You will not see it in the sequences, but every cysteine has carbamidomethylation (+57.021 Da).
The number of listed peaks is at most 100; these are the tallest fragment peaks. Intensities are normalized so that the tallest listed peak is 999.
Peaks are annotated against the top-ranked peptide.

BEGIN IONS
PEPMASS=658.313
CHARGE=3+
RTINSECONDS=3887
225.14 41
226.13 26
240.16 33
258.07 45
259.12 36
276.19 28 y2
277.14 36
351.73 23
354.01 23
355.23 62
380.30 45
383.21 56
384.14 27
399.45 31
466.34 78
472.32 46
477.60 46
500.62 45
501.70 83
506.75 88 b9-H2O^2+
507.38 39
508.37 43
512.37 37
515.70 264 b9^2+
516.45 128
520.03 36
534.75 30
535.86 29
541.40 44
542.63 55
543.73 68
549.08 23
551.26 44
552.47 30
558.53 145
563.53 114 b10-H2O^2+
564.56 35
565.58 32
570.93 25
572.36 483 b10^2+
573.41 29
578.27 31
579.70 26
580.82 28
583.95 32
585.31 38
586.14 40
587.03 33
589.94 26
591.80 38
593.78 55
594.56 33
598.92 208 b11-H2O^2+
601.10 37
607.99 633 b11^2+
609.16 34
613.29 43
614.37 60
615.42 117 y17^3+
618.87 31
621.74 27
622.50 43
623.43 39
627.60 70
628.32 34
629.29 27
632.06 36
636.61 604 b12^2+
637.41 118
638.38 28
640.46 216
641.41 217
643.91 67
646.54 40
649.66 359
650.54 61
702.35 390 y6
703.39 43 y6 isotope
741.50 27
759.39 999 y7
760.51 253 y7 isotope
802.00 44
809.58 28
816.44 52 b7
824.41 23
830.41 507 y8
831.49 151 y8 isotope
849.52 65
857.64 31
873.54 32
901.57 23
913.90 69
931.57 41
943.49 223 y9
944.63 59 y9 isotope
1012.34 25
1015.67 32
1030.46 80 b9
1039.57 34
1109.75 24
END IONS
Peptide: EERMAAQDVLAGPEAEEK
ID confidence: confident
Other candidates: none
PTMs: none
Elemental formula: C81H133N23O32S
Backbone bonds with an ion: 7 of 17
Protein: 6-phosphogluconate dehydrogenase, NAD(+)-dependent, decarboxylating (gntZ, P12013)
Location: 293-310
Observed mass: 1971.917 Da

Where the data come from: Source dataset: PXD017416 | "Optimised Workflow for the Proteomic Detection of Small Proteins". The sample was sourced from Bacillus subtilis subsp. subtilis str. 168. Sample conditions: strain: 168 trp+; material: cells; extract: Lys-C digest; method: LTQ Orbitrap Elite, CID. Peptide fragmentation: CID. Low-resolution MS/MS; allow 0.5 m/z on fragment masses.